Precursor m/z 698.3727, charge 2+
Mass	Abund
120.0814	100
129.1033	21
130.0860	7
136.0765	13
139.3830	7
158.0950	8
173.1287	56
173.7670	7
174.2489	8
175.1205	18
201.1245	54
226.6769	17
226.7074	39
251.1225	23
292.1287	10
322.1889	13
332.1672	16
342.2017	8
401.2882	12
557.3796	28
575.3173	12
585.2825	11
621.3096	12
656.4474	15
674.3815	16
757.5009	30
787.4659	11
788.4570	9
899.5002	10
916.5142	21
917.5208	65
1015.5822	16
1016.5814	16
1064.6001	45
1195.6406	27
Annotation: 175.1205 is y1 | 401.2882 is y3 | 557.3796 is y5 | 656.4474 is y6 | 757.5009 is y7 | 917.5208 is y8 | 1064.6001 is y9 | 1195.6406 is y10 | 201.1245 is b2 | 332.1672 is b3 | 158.0950 is y1-NH3 | 173.1287 is a2 | 120.0814 is Imm-F
Best candidate: SIMFC[Carbamidomethyl]TVGVLLR
Certainty: strong, 90%
Calculated monoisotopic mass: 1394.7414 Da; Precursor mass error: -7.6 ppm; Share of listed intensity explained: 61%; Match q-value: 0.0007; Source protein: ATP-dependent RNA helicase A (DHX9, Q08211); Taxon: Homo sapiens

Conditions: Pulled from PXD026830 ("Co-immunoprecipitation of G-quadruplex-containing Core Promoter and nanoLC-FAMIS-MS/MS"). The sample under study is from Homo sapiens. Peptides were generated by digestion with trypsin. Mass spectrometer: Orbitrap Exploris 480. Fragmentation method: HCD.